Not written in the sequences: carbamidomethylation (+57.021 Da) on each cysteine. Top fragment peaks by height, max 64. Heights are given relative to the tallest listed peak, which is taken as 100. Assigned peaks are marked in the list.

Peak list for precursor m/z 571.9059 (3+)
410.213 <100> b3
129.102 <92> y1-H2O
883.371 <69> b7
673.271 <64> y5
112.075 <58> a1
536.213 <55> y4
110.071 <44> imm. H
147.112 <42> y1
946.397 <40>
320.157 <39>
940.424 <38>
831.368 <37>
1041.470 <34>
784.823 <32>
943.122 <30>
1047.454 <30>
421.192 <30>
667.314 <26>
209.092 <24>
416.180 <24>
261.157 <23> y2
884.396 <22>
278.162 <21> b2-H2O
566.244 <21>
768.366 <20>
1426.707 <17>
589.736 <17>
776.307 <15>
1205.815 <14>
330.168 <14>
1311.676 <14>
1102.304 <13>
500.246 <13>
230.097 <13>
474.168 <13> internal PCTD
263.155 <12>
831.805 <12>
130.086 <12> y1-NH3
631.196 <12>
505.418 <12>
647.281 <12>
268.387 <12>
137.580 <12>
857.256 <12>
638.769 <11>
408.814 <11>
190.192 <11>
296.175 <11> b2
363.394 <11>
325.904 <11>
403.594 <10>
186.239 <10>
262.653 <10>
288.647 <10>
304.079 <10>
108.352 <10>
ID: (+42.01)-PRNPCTDGTHDCNK
Confidence: confident
Other candidates: n/a
Mods: acetylation on the N-terminus; Molecular formula: C66H104N24O26S2; Theoretical neutral mass: 1712.6995 Da; Precursor error: -2.1 ppm; Bond coverage: 7 of 13; Observed mass: 1712.696 Da; Residues the ladder does not order: P1-R2, P4-D7, G8-T9, D11-C12

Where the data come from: Sample origin: Homo sapiens. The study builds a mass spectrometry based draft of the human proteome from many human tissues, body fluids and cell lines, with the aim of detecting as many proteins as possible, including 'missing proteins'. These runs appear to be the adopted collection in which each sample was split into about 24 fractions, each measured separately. Protease: trypsin. MS/MS fragmentation: HCD.